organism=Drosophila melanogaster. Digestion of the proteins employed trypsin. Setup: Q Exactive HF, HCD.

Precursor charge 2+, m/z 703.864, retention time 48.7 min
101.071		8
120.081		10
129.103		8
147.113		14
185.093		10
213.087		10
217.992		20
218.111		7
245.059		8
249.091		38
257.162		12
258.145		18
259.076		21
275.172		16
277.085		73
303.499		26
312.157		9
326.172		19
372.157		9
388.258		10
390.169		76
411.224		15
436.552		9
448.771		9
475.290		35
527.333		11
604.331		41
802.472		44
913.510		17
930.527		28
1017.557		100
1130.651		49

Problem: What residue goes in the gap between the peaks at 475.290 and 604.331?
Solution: It works out to 129.041, which fits glutamate (E) (residue mass 129.043).

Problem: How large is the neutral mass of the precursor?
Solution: 1405.713 Da [(m/z − 1.00728) × 2].

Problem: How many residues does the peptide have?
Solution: The peptide has 12 residues.

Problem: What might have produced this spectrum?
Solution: M(ox)ELSQVVESLQK
Conf.: 99%

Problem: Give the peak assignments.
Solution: 1017.557 is y9 | 390.169 is b3 | 277.085 is b2 | 1130.651 is y10 | 802.472 is y7 | 604.331 is y5 | 249.091 is a2 | 475.290 is y4 | 930.527 is y8 | 259.076 is b2-18 | 326.172 is b3-64 | 258.145 is y2-17 | 275.172 is y2 | 147.113 is y1 | 257.162 is y2-18 | 388.258 is y3 | 213.087 is b2-64 | 372.157 is b3-18 | 101.071 is Q immonium | 129.103 is y1-18

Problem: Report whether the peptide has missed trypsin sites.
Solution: No, none.